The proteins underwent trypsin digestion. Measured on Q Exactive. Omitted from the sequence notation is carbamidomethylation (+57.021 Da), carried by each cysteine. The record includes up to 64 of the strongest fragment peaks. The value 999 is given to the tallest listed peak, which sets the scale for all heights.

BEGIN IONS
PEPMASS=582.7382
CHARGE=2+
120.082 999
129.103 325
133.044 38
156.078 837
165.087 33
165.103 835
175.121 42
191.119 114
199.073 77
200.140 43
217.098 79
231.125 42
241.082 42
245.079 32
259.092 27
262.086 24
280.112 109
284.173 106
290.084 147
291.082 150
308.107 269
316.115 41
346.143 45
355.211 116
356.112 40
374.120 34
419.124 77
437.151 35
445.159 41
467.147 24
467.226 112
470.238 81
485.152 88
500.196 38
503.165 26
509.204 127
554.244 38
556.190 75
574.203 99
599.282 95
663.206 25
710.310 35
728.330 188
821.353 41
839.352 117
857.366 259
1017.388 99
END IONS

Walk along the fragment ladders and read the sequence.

For the precursor at m/z 582.7382 in charge state 2+, the neutral mass is 1163.462 Da.

y ladder, read from the C-terminal end, beginning with water plus a proton (19.018):
y1 156.078: +137.060 = H
y2 284.173: +128.095 = K
y3 355.211: +71.038 = A
y4 470.238: +115.027 = D
y5 599.282: +129.044 = E
y6 728.330: +129.048 = E
y7 857.366: +129.036 = E
y8 1017.388: +160.022 = C(+57.02)
The whole peptide (MH+) lies 147.08 above the last y ion, matching F

b series read N-terminus first; origin at a proton (1.007):
b2 308.107: +307.100 = a gap (could be C(+57.02) + F, in either order)
b3 437.151: +129.044 = E

Peptide match FCEEEDAKH; calc. mass 1163.455 Da.

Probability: 99%
Ions assigned: F immonium 120.082, y1 156.078, b2 308.107, y7 857.366, y6 728.330, CE internal 290.084, y8^2 509.204, y7-18 839.352, y3 355.211, a2 280.112, y2 284.173, y8 1017.388, y5 599.282, y4 470.238, CEE internal 419.124, AK internal 200.140, EE-18 internal 241.082, EDA internal 316.115, EEDA internal 445.159, EED-18 internal 356.112, C(cam) immonium 133.044, y8-18^2 500.196, y6-18 710.310, b3 437.151, EED internal 374.120, ED internal 245.079, EE internal 259.092, EEED internal 503.165, CE-28 internal 262.086